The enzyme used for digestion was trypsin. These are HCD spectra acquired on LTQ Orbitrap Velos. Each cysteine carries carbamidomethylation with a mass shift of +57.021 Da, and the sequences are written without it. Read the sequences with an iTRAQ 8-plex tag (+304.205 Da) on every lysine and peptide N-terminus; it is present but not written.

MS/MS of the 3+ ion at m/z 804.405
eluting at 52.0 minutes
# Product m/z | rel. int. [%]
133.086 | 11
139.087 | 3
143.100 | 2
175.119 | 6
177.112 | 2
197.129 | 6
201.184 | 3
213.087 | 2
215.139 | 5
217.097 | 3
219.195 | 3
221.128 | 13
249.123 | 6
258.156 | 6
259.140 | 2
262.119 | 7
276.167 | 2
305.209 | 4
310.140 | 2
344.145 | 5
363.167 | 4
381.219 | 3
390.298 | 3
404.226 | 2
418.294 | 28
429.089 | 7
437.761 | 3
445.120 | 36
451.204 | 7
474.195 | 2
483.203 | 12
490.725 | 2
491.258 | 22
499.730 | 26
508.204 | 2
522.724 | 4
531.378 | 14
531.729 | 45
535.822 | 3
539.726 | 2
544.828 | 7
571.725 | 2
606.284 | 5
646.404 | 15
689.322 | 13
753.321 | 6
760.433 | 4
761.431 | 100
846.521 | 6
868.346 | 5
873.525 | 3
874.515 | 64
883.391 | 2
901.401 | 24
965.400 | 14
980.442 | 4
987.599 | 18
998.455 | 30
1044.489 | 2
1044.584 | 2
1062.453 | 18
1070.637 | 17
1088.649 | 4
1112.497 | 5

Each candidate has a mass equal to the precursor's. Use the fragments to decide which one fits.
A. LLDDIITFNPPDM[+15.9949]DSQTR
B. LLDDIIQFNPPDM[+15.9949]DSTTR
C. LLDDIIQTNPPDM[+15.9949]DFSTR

Answer: A (LLDDIITFNPPDM[+15.9949]DSQTR). Tally of matched b and y ions: 18 for A, 9 for B and 9 for C.

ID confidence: 99%
Ions assigned: y1 = 175.119, int IT-H2O = 197.129, int PD = 213.087, int IT = 215.139, int TF-CO = 221.128, int TF = 249.123, y2-H2O = 258.156, y2-NH3 = 259.140, int FN = 262.119, y2 = 276.167, whole tag = 305.209, int PPD = 310.140, int LDD = 344.145, int TFN = 363.167, a1 = 390.298, y3 = 404.226, b1 = 418.294, y8-CH4SO++ = 451.204, y8-H2O++ = 474.195, y8++ = 483.203, y4 = 491.258, y9-CH4SO++ = 499.730, y9-H2O++ = 522.724, b2 = 531.378, y9++ = 531.729, y5 = 606.284, b3 = 646.404, y6-CH4SO = 689.322, y6 = 753.321, b4 = 761.431, a5 = 846.521, y7 = 868.346, b5 = 874.515, y8-CH4SO = 901.401, y8 = 965.400, b6 = 987.599, y9-CH4SO = 998.455, y9 = 1062.453, b7-H2O = 1070.637, b7 = 1088.649, y10-CH4SO = 1112.497